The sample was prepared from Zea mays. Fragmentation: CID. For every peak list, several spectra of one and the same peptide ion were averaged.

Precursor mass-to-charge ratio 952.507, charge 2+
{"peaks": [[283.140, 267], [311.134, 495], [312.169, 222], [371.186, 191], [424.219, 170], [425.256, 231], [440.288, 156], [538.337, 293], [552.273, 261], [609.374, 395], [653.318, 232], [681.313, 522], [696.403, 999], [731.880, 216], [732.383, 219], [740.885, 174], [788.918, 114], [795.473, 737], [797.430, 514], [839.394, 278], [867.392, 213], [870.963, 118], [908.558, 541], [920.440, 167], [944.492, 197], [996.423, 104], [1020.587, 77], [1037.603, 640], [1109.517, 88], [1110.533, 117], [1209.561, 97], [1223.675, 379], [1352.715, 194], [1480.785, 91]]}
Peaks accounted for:
  283.140 a2
  311.134 b2
  312.169 y2
  371.186 int. LQE
  424.219 b3
  425.256 y3
  538.337 y4
  552.273 b4
  609.374 y5
  653.318 a5
  681.313 b5
  696.403 y6
  731.880 y12-H2O 2+
  732.383 y12-NH3 2+
  740.885 y12 2+
  788.918 y13-NH3 2+
  795.473 y7
  797.430 y13 2+
  839.394 a6
  867.392 b6
  870.963 y14 2+
  908.558 y8
  996.423 b7
  1037.603 y9
  1109.517 b8
  1110.533 b8 M+1
  1223.675 y10
  1352.715 y11
  1480.785 y12
Shortlist: {"YFLQEWELVSAILHR": "99%"}
Chemical formula: C91H134N22O23; Share of listed intensity explained: 93%